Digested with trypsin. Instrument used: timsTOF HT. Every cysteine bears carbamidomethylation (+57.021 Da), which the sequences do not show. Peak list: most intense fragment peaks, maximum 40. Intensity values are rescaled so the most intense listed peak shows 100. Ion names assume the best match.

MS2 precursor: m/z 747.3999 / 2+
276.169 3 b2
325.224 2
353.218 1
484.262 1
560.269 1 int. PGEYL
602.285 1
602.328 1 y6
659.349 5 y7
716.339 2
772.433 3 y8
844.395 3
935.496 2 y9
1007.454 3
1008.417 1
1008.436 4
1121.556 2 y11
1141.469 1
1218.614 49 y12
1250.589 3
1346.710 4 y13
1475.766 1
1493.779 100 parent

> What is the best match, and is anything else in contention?
FKPGEYLGGELAGR (prob. 90%)

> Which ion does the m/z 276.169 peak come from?
For m/z 276.169, the assignment is b2: the first 2 residues (FK), charge 1+.

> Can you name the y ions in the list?
y6, y7, y8, y9, y11, y12 and y13.

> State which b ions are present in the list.
b2.